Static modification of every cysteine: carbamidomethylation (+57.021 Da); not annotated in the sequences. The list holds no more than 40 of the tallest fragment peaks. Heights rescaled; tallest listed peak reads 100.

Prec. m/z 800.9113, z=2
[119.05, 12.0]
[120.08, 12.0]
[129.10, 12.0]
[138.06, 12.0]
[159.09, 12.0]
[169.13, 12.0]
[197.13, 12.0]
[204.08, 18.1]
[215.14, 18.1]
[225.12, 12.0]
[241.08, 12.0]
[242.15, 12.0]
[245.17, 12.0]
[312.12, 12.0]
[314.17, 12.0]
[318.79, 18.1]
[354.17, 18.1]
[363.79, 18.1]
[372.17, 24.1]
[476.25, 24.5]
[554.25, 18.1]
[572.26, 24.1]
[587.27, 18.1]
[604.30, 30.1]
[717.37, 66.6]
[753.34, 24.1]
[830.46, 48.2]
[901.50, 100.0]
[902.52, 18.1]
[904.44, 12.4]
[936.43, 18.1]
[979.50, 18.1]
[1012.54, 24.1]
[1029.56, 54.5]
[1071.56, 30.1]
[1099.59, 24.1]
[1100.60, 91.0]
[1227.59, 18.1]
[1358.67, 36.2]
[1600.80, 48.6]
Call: ELEEAQALLQEAEK
Probability correct: 90%
Other possibilities: none close
Modifications: none; Theoretical neutral mass: 1599.7992 Da; Precursor mass error: +5.5 ppm; Matched intensity: 61%; Bonds covered: 8 of 13; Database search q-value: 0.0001; Precursor neutral mass: 1599.808 Da; Residues the ladder does not order: E1-L2, Q10-K14
Peak assignments:
mz,ion
215.14,a2
242.15,internal LQ
354.17,b3-H2O
372.17,b3
554.25,b5-H2O
572.26,b5
587.27,y5-NH3
604.30,y5
717.37,y6
753.34,b7-H2O
830.46,y7
901.50,y8
979.50,b9-H2O
1012.54,y9-NH3
1029.56,y9
1100.60,y10
1358.67,y12

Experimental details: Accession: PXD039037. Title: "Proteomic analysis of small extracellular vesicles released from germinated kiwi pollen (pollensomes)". The biological source of the sample is Actinidia chinensis. Experimental condition: material: extracellular vesicles from pollen; treatment: germinated pollen; medium: germination medium (10% sucrose, boric acid, calcium nitrate). Digestion: trypsin. The instrument in this experiment was TripleTOF 6600.